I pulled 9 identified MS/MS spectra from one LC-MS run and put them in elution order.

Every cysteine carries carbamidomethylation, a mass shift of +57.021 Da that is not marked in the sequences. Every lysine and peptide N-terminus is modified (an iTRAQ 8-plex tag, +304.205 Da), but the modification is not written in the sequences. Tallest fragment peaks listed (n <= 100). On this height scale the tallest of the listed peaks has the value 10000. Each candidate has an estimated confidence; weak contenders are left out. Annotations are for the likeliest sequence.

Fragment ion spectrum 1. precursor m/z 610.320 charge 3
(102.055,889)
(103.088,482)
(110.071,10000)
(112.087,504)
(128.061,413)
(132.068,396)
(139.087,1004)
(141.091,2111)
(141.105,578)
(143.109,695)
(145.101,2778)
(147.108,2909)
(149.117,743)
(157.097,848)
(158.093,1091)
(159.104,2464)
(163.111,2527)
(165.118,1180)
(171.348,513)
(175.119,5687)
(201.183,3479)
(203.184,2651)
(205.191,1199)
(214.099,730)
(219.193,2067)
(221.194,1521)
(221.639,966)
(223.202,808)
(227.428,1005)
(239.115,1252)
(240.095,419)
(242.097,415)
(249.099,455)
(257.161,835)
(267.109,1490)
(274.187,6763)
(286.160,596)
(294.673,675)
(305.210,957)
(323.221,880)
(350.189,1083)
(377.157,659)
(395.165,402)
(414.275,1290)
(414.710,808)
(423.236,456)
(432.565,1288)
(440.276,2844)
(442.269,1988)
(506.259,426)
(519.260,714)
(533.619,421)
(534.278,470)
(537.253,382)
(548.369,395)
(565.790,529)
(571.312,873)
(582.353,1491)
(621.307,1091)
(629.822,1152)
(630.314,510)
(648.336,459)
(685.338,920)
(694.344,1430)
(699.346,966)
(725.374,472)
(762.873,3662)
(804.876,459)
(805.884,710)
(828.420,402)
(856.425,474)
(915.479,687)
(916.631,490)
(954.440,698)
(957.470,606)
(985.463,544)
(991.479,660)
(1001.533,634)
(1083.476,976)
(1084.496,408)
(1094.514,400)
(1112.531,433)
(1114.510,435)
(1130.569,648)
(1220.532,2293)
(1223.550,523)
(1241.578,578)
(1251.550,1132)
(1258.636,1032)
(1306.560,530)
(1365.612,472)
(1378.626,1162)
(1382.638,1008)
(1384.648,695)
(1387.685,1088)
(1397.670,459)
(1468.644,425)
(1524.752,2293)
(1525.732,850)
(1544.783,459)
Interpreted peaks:
175.119: y1
571.312: y5
286.160: y5^2
828.420: y7
414.710: y7^2
537.253: y10^2
442.269: b1
221.639: b1^2
1001.533: b7
1258.636: b9
629.822: b9^2
1387.685: b10
694.344: b10^2
158.093: y1-NH3
621.307: b9-NH3^2
685.338: b10-H2O^2
414.275: a1
102.055: immonium E
110.071: immonium H
112.087: immonium R-NH3
305.210: intact tag
Match: HRSAGTSQEEPLGR
Confidence: highly likely, 90%
Chemical formula: C68[13C]7H125N26[15N]O26
Cleavages seen: 6 of 13
Taxon: Capra hircus

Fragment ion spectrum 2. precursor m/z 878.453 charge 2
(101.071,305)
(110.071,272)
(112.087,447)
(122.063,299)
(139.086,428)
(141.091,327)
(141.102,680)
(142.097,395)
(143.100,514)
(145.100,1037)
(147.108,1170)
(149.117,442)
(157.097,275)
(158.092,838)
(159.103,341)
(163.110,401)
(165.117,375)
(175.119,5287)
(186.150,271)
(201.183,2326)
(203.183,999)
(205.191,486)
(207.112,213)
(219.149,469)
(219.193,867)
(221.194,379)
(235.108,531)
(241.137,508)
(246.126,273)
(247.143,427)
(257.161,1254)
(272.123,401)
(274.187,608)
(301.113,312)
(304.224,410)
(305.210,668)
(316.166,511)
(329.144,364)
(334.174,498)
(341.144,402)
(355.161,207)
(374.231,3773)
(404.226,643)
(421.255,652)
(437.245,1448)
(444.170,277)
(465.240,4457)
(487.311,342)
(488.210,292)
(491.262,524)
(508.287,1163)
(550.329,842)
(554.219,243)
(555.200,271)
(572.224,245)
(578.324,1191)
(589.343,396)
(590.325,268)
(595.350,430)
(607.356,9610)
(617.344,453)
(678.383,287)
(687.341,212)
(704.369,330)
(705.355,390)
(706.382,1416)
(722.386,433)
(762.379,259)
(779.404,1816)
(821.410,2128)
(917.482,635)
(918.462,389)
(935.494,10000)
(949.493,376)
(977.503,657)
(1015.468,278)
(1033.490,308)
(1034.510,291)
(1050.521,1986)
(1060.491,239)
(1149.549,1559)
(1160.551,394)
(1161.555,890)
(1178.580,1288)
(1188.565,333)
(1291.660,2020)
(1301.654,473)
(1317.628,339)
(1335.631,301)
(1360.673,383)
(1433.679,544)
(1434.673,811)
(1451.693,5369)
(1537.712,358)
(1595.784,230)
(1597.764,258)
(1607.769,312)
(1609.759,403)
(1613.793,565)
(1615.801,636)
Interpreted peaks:
175.119: y1
274.187: y2
421.255: y3
508.287: y4
607.356: y5
722.386: y6
779.404: y7
935.494: y9
1050.521: y10
1178.580: y11
1291.660: y12
465.240: b1
578.324: b2
706.382: b3
821.410: b4
977.503: b6
1149.549: b8
158.092: y1-NH3
257.161: y2-NH3
404.226: y3-NH3
491.262: y4-NH3
589.343: y5-H2O
590.325: y5-NH3
704.369: y6-H2O
705.355: y6-NH3
762.379: y7-NH3
917.482: y9-H2O
918.462: y9-NH3
1033.490: y10-NH3
1161.555: y11-NH3
1317.628: b10-H2O
437.245: a1
550.329: a2
678.383: a3
157.097: internal-GV
207.112: internal-SF-CO
219.149: internal-FV-CO
235.108: internal-SF
247.143: internal-FV
272.123: internal-DGV
301.113: internal-QDG
316.166: internal-VSF-H2O
329.144: internal-DGVG
334.174: internal-VSF
101.071: immonium Q
112.087: immonium R-NH3
305.210: intact tag
Match: CLQDGVGDVSFVR
Confidence: almost certain, 99%
Chemical formula: C68[13C]7H122N21[15N]O24S
Cleavages seen: 11 of 12
Taxon: Capra hircus

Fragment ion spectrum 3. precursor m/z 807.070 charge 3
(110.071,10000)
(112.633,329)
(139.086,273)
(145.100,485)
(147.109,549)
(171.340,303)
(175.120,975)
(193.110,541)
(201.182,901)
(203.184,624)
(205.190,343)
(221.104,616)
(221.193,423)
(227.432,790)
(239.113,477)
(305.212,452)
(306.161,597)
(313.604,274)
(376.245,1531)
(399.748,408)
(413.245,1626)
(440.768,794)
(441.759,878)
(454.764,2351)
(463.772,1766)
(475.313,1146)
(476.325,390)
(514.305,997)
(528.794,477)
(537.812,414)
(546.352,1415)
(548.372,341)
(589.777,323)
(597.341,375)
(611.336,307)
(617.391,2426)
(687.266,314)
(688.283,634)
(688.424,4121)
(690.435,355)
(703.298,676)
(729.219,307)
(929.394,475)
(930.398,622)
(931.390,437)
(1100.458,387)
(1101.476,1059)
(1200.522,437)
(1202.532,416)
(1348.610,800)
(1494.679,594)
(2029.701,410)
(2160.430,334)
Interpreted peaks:
175.120: y1
306.161: y2
703.298: y5
929.394: y7
1100.458: y9
376.245: b1
475.313: b2
546.352: b3
617.391: b4
688.424: b5
413.245: b6^2
463.772: b7^2
454.764: b7-H2O^2
221.104: internal-HT-H2O
239.113: internal-HT
110.071: immonium H
305.212: intact tag
Match: AVAAAHTFFVGNPEHMEMR
Confidence: almost certain, 99%
Chemical formula: C100[13C]7H163N30[15N]O29S2
Cleavages seen: 12 of 18
Taxon: Capra hircus

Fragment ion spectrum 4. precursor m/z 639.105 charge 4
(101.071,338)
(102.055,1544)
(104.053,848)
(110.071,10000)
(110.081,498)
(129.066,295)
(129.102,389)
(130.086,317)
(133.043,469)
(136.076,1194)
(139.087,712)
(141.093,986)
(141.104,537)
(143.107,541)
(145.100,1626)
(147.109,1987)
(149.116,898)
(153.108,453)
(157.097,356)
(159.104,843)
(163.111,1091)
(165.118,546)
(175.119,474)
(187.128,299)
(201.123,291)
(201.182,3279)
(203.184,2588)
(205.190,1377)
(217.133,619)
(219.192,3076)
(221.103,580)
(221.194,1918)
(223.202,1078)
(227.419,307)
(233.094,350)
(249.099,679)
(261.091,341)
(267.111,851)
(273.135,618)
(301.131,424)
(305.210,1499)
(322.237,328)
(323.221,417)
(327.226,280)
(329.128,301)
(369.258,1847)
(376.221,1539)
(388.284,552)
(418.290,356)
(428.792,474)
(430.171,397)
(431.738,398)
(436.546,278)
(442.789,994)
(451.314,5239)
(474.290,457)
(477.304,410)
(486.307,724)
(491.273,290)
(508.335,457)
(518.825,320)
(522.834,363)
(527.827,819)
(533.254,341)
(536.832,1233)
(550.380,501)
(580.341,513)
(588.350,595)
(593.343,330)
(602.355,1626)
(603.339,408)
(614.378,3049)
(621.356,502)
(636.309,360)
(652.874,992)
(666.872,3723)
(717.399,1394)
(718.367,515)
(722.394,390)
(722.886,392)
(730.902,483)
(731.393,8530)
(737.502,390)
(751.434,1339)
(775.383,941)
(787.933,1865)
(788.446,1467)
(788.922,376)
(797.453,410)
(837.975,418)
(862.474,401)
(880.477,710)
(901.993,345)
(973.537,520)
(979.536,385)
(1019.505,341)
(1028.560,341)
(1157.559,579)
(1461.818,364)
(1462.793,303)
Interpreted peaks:
451.314: y1
614.378: y2
751.434: y3
376.221: y3^2
880.477: y4
979.536: y5
737.502: b1
369.258: b1^2
442.789: b2^2
486.307: b3^2
536.832: b4^2
602.355: b5^2
666.872: b6^2
731.393: b7^2
787.933: b8^2
901.993: b10^2
862.474: y4-H2O
431.738: y4-H2O^2
477.304: b3-H2O^2
527.827: b4-H2O^2
593.343: b5-H2O^2
722.394: b7-H2O^2
722.886: b7-NH3^2
233.094: internal-TM
430.171: internal-EHY
102.055: immonium E
104.053: immonium M
110.071: immonium H
136.076: immonium Y
305.210: intact tag
Match: KFSTMEELVEHYK
Confidence: almost certain, 99%
Chemical formula: C95[13C]21H185N26[15N]3O32S
Cleavages seen: 12 of 12

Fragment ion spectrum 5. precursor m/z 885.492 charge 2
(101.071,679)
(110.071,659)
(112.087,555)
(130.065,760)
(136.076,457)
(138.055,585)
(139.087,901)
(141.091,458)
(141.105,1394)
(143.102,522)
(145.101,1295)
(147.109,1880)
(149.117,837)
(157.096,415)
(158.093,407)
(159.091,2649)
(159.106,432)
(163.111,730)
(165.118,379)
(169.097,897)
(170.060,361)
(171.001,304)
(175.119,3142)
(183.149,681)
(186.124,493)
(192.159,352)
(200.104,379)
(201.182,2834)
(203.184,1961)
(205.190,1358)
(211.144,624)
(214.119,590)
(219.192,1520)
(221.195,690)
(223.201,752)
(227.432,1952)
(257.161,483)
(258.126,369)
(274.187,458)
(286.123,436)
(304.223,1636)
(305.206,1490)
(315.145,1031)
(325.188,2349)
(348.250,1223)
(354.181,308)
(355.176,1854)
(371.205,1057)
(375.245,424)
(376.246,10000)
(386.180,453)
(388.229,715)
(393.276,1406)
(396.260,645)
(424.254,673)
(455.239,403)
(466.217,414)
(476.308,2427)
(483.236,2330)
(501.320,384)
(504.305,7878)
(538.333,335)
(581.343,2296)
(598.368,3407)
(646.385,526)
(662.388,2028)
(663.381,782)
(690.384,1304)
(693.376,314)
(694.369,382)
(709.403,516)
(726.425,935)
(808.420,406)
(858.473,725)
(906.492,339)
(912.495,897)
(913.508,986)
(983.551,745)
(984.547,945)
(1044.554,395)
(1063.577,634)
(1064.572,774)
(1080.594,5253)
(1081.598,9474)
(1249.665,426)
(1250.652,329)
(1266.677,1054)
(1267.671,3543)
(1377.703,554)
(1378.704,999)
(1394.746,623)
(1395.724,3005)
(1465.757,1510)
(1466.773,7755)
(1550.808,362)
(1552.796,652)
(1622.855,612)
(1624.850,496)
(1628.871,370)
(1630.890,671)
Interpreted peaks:
175.119: y1
274.187: y2
388.229: y3
501.320: y4
598.368: y5
726.425: y6
912.495: y7
983.551: y8
1080.594: y9
1266.677: y10
1394.746: y11
376.246: b1
504.305: b2
690.384: b3
858.473: b5
1044.554: b6
158.093: y1-NH3
257.161: y2-NH3
371.205: y3-NH3
581.343: y5-NH3
709.403: y6-NH3
1063.577: y9-NH3
1249.665: y10-NH3
1377.703: y11-NH3
348.250: a1
476.308: a2
662.388: a3
325.188: internal-PLN
355.176: internal-WPA
386.180: internal-AWQ
424.254: internal-PLNV
483.236: internal-QWPA
101.071: immonium Q
112.087: immonium R-NH3
159.091: immonium W
1064.572: y9-NH3+i
Match: AQWPAWQPLNVR
Confidence: almost certain, 99%
Chemical formula: C76[13C]7H124N23[15N]O19
Cleavages seen: 11 of 11

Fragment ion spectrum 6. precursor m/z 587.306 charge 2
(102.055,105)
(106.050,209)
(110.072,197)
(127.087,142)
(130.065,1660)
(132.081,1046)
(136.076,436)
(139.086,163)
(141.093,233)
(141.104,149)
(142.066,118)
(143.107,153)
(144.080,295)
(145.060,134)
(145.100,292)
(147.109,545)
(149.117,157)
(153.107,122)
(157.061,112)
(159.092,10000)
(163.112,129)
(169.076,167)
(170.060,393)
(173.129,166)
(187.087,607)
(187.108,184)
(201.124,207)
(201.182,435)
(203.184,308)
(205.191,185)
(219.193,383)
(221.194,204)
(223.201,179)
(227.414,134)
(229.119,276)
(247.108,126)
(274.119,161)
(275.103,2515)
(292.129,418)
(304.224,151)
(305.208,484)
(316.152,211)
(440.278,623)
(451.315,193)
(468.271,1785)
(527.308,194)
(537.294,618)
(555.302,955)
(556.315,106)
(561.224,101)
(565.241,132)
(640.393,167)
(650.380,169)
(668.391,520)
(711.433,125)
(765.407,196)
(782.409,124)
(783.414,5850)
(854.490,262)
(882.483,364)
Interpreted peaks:
106.050: y1
292.129: y2
468.271: b1
555.302: b2
668.391: b3
783.414: b4
882.483: b5
274.119: y2-H2O
537.294: b2-H2O
650.380: b3-H2O
765.407: b4-H2O
440.278: a1
527.308: a2
640.393: a3
854.490: a5
173.129: internal-SL-CO
201.124: internal-SL
229.119: internal-LD
136.076: immonium Y
159.092: immonium W
Match: YSLDVWS
Confidence: almost certain, 98%
Chemical formula: C48[13C]7H80N11[15N]O16
Cleavages seen: 6 of 6
Taxon: Capra hircus

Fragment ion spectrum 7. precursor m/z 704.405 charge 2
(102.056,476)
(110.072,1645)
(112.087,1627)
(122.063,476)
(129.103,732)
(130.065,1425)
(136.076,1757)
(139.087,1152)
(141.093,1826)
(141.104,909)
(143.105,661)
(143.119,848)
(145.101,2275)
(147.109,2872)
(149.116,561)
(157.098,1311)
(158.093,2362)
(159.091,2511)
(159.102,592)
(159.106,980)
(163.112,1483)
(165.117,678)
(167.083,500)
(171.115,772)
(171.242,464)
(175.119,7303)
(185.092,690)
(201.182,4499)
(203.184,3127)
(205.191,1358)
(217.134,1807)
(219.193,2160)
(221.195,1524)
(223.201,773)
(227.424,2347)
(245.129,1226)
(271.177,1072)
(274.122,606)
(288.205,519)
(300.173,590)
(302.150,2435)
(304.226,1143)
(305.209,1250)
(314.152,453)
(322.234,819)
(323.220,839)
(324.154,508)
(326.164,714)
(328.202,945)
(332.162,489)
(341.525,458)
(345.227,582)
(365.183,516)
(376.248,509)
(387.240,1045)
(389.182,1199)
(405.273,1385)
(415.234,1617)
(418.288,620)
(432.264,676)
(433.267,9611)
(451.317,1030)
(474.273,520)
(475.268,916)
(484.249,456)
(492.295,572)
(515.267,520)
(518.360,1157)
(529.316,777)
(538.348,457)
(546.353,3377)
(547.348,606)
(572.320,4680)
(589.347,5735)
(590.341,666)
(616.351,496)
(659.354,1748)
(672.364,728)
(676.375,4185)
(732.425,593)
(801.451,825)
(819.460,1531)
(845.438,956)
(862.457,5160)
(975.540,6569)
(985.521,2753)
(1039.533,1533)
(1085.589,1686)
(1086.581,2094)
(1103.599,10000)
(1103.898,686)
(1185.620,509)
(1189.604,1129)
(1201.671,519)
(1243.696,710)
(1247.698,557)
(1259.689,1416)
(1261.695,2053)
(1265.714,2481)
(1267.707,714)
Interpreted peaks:
175.119: y1
288.205: y2
345.227: y3
492.295: y4
589.347: y5
676.375: y6
862.457: y7
975.540: y8
433.267: b1
546.353: b2
732.425: b3
819.460: b4
158.093: y1-NH3
271.177: y2-NH3
328.202: y3-NH3
475.268: y4-NH3
572.320: y5-NH3
659.354: y6-NH3
845.438: y7-NH3
801.451: b4-H2O
1103.599: b7-NH3
405.273: a1
518.360: a2
143.119: internal-GL-CO
157.098: internal-SP-CO
167.083: internal-SP-H2O
171.115: internal-GL
185.092: internal-SP
217.134: internal-PF-CO
245.129: internal-PF
300.173: internal-LW
302.150: internal-PFG
314.152: internal-SPF-H2O
332.162: internal-SPF
389.182: internal-SPFG
415.234: internal-PFGL
112.087: immonium R-NH3
159.091: immonium W
Match: QLWSPFGLR
Confidence: almost certain, 99%
Chemical formula: C60[13C]7H102N17[15N]O15
Cleavages seen: 8 of 8

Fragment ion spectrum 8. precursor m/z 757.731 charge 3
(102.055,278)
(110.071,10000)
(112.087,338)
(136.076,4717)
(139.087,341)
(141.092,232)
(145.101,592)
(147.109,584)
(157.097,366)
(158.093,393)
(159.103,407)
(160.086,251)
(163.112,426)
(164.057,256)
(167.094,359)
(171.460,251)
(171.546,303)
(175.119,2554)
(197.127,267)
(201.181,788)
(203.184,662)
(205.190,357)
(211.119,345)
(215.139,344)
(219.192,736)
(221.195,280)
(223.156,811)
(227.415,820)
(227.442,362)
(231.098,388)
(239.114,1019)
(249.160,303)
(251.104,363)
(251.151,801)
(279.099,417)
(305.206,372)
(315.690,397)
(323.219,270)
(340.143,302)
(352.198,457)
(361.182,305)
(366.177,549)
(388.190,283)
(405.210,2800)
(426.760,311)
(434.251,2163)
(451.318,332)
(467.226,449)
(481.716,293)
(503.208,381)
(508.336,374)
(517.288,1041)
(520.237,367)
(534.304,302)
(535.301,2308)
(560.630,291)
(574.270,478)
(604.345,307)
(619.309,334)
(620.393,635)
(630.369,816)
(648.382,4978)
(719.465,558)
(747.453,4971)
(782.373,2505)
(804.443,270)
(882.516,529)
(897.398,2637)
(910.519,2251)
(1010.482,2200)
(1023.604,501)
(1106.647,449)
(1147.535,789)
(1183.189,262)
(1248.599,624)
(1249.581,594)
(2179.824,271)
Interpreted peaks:
175.119: y1
405.210: y3
520.237: y4
619.309: y5
782.373: y6
897.398: y7
1010.482: y8
1147.535: y9
574.270: y9^2
1248.599: y10
434.251: b1
535.301: b2
648.382: b3
747.453: b4
910.519: b5
1023.604: b6
158.093: y1-NH3
388.190: y3-NH3
503.208: y4-NH3
517.288: b2-H2O
630.369: b3-H2O
1106.647: b7-H2O
620.393: a3
719.465: a4
197.127: internal-TL-H2O
211.119: internal-TH-CO
215.139: internal-TL
223.156: internal-HL-CO
231.098: internal-TE
239.114: internal-TH
251.104: internal-DY-CO
251.151: internal-HL
279.099: internal-DY
352.198: internal-LTH
366.177: internal-HLD
467.226: internal-THLD
102.055: immonium E
110.071: immonium H
112.087: immonium R-NH3
136.076: immonium Y
Match: ETLVYLTHLDYVDTER
Confidence: almost certain, 99%
Chemical formula: C95[13C]7H159N24[15N]O33
Cleavages seen: 14 of 15
Taxon: Capra hircus

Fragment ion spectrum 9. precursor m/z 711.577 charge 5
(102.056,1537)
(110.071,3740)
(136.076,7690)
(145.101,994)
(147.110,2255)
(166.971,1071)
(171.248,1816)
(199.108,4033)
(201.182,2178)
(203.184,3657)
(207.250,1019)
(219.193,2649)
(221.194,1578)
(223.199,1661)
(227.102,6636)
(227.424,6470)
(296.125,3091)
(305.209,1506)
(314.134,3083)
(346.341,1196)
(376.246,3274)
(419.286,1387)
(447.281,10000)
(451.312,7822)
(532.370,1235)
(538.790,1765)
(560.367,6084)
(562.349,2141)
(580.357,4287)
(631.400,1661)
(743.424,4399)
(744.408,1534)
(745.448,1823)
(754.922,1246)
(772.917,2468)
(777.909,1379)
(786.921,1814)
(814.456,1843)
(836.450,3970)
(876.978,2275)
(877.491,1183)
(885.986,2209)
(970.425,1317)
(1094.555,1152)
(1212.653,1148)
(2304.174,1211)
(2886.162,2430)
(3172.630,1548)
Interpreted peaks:
451.312: y1
580.357: y2
743.424: y3
814.456: y4
376.246: b1
447.281: b2
560.367: b3
631.400: b4
745.448: b6
1094.555: b9
786.921: b13^2
836.450: b14^2
885.986: b15^2
562.349: y2-H2O
777.909: b13-H2O^2
876.978: b15-H2O^2
419.286: a2
532.370: a3
199.108: internal-PE-CO
227.102: internal-PE
296.125: internal-PES-H2O
314.134: internal-PES
102.056: immonium E
110.071: immonium H
136.076: immonium Y
305.209: intact tag
Match: AALAGGTTM(+15.99)IIDHVVPEPESSLTEAYEK
Confidence: highly likely, 90%
Chemical formula: C142[13C]14H253N37[15N]2O52S
Cleavages seen: 13 of 27

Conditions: The specimen is from Capra hircus. Recorded for this sample: strain: Anhui white goat; material: ovary; itraq mix: prepubertal and pubertal ovaries. Digestion was done with trypsin. Spectrometer: Q Exactive HF.